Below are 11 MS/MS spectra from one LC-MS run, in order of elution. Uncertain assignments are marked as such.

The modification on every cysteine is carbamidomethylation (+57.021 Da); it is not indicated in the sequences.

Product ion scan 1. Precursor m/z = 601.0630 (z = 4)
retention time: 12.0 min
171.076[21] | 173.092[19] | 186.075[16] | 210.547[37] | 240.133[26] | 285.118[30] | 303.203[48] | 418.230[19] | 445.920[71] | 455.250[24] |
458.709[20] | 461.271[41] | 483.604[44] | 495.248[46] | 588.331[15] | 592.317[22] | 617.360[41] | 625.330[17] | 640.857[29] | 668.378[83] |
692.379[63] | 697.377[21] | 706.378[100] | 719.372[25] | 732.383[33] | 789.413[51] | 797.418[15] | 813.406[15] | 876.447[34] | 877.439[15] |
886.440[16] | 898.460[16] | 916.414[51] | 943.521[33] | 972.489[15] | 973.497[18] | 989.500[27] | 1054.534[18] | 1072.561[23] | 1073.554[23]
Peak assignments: 303.203 y3 | 461.271 y5 | 617.360 y7 | 732.383 y8 | 789.413 y9 | 876.447 y10 | 973.497 y11 | 640.857 b12^2 | 797.418 b7-NH3
Top hit: TTTRPTRPKPSGM(ox)PSGN(deam)GVGTGVK with an M+1 precursor [70%]

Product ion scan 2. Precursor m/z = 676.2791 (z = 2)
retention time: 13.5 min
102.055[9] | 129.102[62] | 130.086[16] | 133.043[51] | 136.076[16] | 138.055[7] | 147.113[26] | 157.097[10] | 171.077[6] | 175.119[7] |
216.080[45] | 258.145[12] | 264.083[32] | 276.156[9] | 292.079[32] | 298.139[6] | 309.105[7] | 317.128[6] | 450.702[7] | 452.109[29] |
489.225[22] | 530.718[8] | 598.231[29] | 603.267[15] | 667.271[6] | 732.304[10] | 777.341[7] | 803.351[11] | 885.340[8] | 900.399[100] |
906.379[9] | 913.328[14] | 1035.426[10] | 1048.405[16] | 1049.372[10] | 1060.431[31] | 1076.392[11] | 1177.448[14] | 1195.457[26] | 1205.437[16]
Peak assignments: 147.113 y1 | 276.156 y2 | 906.379 y8 | 1035.426 y9 | 1195.457 y10 | 598.231 y10^2 | 157.097 b2 | 317.128 b3 | 913.328 b9 | 1076.392 b10 | 1205.437 b11 | 130.086 y1-NH3 | 258.145 y2-H2O | 1177.448 y10-H2O | 129.102 a2 | 885.340 a9 | 1048.405 a10 | 667.271 precursor-H2O^2 | 102.055 E immonium | 133.043 C(cam) immonium | 136.076 Y immonium
Top hit: GVCEETSGAYEK and a sodium ion in place of a proton (+21.982 Da), position not fixed by the fragments [90%]

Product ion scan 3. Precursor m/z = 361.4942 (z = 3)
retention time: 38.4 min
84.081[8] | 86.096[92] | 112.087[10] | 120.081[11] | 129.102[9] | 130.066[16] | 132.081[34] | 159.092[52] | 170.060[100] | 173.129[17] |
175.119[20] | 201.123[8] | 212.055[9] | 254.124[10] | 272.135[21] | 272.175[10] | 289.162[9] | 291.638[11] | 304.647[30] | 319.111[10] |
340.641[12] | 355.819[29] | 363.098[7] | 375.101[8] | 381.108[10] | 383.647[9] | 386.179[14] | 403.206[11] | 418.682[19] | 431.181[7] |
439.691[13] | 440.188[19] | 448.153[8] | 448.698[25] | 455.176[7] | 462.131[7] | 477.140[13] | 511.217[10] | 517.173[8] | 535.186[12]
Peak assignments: 175.119 y1 | 289.162 y2 | 403.206 y3 | 448.698 y7^2 | 272.135 y2-NH3 | 386.179 y3-NH3 | 383.647 y6-NH3^2 | 439.691 y7-H2O^2 | 440.188 y7-NH3^2 | 272.175 a2 | 355.819 precursor-NH3^3 | 381.108 int NLD(ca) | 86.096 L/I immonium | 112.087 R-NH3 immonium | 159.092 W immonium
Top hit: WINLDNNR, carrying a calcium ion in place of two protons (+37.947 Da) at an undetermined site [90%]

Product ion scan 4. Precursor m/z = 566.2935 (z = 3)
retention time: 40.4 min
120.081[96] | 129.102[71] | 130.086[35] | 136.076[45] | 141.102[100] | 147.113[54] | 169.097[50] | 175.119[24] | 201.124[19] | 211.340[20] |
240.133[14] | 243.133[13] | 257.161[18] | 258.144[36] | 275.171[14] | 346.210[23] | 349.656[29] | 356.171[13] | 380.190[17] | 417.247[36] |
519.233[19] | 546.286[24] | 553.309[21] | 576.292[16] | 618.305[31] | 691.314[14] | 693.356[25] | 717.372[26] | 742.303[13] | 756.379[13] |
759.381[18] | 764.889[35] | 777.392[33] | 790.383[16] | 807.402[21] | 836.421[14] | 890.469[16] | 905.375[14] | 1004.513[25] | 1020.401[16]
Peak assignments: 147.113 y1 | 275.171 y2 | 346.210 y3 | 417.247 y4 | 546.286 y5 | 693.356 y6 | 807.402 y7 | 764.889 y13^2 | 169.097 b2 | 777.392 b7 | 890.469 b8 | 1004.513 b9 | 576.292 b10^2 | 129.102 y1-H2O | 130.086 y1-NH3 | 257.161 y2-H2O | 258.144 y2-NH3 | 790.383 y7-NH3 | 756.379 y13-NH3^2 | 759.381 b7-H2O | 380.190 b7-H2O^2 | 141.102 a2 | 120.081 F immonium | 136.076 Y immonium
Top hit: (+26)-AATSRYTLNFEAAQK [80%]

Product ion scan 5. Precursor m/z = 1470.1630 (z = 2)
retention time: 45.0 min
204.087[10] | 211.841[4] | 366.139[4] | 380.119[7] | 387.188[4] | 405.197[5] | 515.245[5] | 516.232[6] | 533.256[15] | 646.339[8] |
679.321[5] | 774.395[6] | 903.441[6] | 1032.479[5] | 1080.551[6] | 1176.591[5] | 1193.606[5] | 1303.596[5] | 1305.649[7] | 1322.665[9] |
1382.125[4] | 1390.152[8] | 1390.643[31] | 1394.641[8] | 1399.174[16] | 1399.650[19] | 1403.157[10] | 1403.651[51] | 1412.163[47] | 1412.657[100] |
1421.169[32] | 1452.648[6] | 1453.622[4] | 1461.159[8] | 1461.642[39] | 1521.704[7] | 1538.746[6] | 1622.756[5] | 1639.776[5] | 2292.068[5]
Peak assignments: 405.197 y3 | 533.256 y4 | 646.339 y5 | 774.395 y6 | 903.441 y7 | 1032.479 y8 | 1080.551 b9 | 1193.606 b10 | 1322.665 b11 | 1538.746 b13 | 1639.776 b14 | 387.188 y3-H2O | 515.245 y4-H2O | 516.232 y4-NH3 | 1303.596 y11-H3PO4 | 1176.591 b10-NH3 | 1305.649 b11-NH3 | 1521.704 b13-NH3 | 1622.756 b14-NH3 | 1421.169 precursor-H3PO4^2 | 1461.159 precursor-H2O^2 | 1461.642 precursor-NH3^2
Top hit: QEVNPVRQEIESETTS(ph)EEQIQEEK [85%]

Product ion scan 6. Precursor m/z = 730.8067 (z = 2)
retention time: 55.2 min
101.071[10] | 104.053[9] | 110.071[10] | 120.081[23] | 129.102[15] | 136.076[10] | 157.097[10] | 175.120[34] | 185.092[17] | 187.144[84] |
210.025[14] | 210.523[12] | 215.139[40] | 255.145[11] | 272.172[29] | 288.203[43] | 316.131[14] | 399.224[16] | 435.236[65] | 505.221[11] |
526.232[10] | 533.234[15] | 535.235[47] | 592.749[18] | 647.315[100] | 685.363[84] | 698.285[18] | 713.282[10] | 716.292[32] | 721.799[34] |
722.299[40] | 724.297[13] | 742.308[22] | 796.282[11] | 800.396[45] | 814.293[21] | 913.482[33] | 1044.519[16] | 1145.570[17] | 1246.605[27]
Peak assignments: 175.120 y1 | 272.172 y2 | 435.236 y3 | 647.315 y5 | 535.235 y9^2 | 592.749 y10^2 | 814.293 b7 | 255.145 y2-NH3 | 533.234 y4-NH3 | 526.232 y9-H2O^2 | 796.282 b7-H2O | 721.799 precursor-H2O^2 | 722.299 precursor-NH3^2 | 129.102 int GV-CO | 157.097 int GV | 120.081 F immonium | 136.076 Y immonium
Top hit: FEDGVLDPDYPR and a potassium ion in place of a proton (+37.956 Da), position not fixed by the fragments [90%]

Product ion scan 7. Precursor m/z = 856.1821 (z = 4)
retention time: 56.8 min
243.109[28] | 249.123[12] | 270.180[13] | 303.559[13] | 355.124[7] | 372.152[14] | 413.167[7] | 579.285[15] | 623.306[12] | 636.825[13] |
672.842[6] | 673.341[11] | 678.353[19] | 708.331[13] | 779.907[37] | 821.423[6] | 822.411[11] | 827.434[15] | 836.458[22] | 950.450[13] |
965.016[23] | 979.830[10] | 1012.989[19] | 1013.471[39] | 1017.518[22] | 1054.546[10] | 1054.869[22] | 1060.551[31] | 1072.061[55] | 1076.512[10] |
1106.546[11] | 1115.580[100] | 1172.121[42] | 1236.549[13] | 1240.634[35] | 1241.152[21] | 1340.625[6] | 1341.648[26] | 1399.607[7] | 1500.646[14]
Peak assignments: 623.306 y11^2 | 672.842 y12^2 | 779.907 y14^2 | 836.458 y15^2 | 965.016 y18^2 | 243.109 b2 | 372.152 b3 | 827.434 y15-H2O^2 | 355.124 b3-NH3 | 270.180 int IVG | 673.341 y12^2 13C
Top hit: NQELEDNVHISPN(deam)GSIITIVGTRPSNHGTYR with an M+2 precursor [50%]; alternatively NQELEDN(deam)VHISPNGSIITIVGTRPSNHGTYR with an M+2 precursor [5%]

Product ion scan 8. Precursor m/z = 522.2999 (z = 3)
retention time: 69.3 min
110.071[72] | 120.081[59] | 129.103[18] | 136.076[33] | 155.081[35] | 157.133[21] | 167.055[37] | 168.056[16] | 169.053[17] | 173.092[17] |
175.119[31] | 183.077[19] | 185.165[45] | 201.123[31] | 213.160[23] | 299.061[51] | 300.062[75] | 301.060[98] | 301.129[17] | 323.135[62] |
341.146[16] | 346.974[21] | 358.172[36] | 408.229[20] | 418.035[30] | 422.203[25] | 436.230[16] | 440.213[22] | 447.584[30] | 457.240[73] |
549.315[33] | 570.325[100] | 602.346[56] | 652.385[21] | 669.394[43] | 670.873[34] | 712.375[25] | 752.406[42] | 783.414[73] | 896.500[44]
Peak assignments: 358.172 y3 | 457.240 y4 | 570.325 y5 | 669.394 y6 | 436.230 b4 | 549.315 b5 | 712.375 b6 | 783.414 b7 | 896.500 b8 | 129.103 y1-H2O | 341.146 y3-NH3 | 440.213 y4-NH3 | 652.385 b12-H2O^2 | 110.071 H immonium | 136.076 Y immonium
Top hit: GLQHLYALVLVNN(-nh3)K [35%]; alternatively GLQHLYALVLVN(-nh3)NK [35%]
The doubt is over which residue is modified.

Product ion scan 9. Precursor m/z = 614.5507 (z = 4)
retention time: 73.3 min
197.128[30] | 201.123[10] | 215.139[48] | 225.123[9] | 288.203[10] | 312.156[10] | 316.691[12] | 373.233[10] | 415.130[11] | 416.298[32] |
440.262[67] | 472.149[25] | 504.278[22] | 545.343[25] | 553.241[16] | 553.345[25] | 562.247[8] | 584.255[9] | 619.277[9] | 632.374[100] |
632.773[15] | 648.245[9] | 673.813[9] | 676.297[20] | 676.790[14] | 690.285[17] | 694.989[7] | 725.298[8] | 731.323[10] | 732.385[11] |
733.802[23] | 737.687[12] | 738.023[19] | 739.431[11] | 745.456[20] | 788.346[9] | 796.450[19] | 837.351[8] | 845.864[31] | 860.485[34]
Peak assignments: none made
Top hit: unassigned

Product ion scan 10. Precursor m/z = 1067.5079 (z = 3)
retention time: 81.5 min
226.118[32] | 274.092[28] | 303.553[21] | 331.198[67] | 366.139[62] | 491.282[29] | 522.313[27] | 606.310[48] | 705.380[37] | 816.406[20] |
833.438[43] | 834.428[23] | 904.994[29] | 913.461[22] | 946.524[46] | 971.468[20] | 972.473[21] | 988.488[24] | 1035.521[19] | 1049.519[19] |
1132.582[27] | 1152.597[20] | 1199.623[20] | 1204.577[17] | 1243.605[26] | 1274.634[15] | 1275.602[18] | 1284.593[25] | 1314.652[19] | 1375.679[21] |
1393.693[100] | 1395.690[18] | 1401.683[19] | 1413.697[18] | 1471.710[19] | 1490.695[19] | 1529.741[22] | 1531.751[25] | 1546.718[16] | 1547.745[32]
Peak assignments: 491.282 y5 | 606.310 y6 | 705.380 y7 | 833.438 y8 | 946.524 y9 | 1375.679 y12 | 1490.695 y13 | 1547.745 y14 | 988.488 b9 | 1401.683 b13 | 816.406 y8-NH3 | 1529.741 y14-H2O | 971.468 b9-NH3 | 1471.710 b14-NH3 | 972.473 b9-NH3 13C
Top hit: LDKQGNFNAWVAGSYGN(deam)DQWLQVDLGSSK with an M+2 precursor [85%]

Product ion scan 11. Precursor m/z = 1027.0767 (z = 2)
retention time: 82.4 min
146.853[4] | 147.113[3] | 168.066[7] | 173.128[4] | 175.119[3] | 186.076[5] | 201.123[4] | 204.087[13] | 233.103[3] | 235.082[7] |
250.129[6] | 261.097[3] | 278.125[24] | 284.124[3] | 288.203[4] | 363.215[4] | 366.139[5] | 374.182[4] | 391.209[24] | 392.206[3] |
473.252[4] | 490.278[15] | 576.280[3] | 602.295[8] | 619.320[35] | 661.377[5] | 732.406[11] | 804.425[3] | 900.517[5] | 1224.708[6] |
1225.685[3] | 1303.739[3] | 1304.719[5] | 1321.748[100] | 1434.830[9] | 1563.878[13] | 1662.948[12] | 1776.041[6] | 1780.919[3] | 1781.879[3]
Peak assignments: 175.119 y1 | 288.203 y2 | 900.517 y8 | 1321.748 y12 | 661.377 y12^2 | 1434.830 y13 | 1563.878 y14 | 1662.948 y15 | 1776.041 y16 | 278.125 b2 | 391.209 b3 | 490.278 b4 | 619.320 b5 | 732.406 b6 | 1303.739 y12-H2O | 1304.719 y12-NH3 | 261.097 b2-NH3 | 374.182 b3-NH3 | 473.252 b4-NH3 | 602.295 b5-NH3 | 250.129 a2 | 363.215 a3 | 173.128 int SL-CO | 201.123 int SL
Top hit: (+26)-NHLVEIPPNLPSSLVELR [85%]

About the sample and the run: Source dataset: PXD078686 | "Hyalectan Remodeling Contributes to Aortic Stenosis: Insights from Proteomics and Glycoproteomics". Species: Homo sapiens. Conditions of this sample: material: aortic valve leaflet; extract: 4 M guanidine hydrochloride extract (core matrisome), deglycosylated. The sample was digested using trypsin. Peptides were fragmented with HCD and the spectra were recorded on Q Exactive HF.